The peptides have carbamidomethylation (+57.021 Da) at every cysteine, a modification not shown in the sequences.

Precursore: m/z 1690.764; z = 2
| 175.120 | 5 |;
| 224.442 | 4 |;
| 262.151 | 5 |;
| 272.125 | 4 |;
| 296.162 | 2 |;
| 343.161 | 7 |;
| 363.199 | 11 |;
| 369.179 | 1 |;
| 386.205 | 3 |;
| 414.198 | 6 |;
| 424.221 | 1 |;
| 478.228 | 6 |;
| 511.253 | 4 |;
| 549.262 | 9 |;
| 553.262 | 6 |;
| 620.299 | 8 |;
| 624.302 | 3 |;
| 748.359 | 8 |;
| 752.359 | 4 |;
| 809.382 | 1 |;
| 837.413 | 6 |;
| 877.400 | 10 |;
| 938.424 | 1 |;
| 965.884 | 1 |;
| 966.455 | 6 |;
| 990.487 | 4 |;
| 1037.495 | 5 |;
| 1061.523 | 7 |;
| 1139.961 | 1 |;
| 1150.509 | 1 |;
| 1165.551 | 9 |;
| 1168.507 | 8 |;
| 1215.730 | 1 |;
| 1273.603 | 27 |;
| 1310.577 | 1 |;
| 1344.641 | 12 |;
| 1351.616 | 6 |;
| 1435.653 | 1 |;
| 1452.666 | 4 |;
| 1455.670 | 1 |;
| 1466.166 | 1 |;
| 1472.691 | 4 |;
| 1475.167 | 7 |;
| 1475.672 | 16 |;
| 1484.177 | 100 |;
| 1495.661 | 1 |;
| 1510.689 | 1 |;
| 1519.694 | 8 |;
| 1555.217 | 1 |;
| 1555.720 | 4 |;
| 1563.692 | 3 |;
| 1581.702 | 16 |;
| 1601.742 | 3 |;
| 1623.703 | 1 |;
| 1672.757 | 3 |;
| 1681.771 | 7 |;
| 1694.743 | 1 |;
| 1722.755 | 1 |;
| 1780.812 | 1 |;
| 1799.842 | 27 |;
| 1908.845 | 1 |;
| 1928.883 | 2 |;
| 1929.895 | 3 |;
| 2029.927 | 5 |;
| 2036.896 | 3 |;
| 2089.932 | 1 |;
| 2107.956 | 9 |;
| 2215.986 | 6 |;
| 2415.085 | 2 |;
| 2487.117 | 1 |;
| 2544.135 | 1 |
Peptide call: AAEAAPPTQEAQGETEPTEQAPDALEQAADTSR (0.90)
Molecular formula: C138H218N40O59 | Intensity explained: 92% | Cleavages seen: 25 of 32 | Protein match: Cell cycle and apoptosis regulator protein 2 (CCAR2, Q8N163) | Protein positions: 447-479 | Measured neutral mass: 3379.513 Da
Fragment assignments: 175.120 is y1, 262.151 is y2, 272.125 is b3, 296.162 is int. PPT, 343.161 is b4, 363.199 is y3, 369.179 is int. EAAP, 386.205 is a5, 414.198 is b5, 424.221 is int. PPTQ, 478.228 is y4, 511.253 is b6, 549.262 is y5, 553.262 is int. PPTQE, 620.299 is y6, 624.302 is int. PPTQEA, 748.359 is y7, 837.413 is b9, 877.400 is y8, 966.455 is b10, 990.487 is y9, 1037.495 is b11, 1061.523 is y10, 1165.551 is b12, 1273.603 is y12, 1344.641 is y13, 1351.616 is b14, 1435.653 is y27(2+), 1452.666 is b15, 1455.670 is y14-NH3, 1472.691 is y14, 1475.167 is y28-H2O(2+), 1475.672 is y28-NH3(2+), 1484.177 is y28(2+), 1510.689 is y29-H2O(2+), 1519.694 is y29(2+), 1555.217 is y30(2+), 1555.720 is y30(2+) isotope, 1563.692 is b16-H2O, 1581.702 is b16, 1601.742 is y15, 1681.771 is prec-H2O(2+), 1799.842 is y17, 1908.845 is b19, 1928.883 is y18, 1929.895 is y18 isotope, 2029.927 is y19, 2036.896 is b20, 2089.932 is b21-H2O, 2107.956 is b21, 2215.986 is y21, 2415.085 is y23, 2487.117 is b25-NH3, 2544.135 is y24

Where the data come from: The specimen is from Homo sapiens. Conditions of this sample: material: cells; strain: 143B.TK- and its rho0 derivative (mixed); method: SILAC labelling, Q Exactive; silac mix: rho0 cells versus parental 143B.TK- cells. Proteins were subjected to digestion with trypsin. Note that fragmentation was by HCD.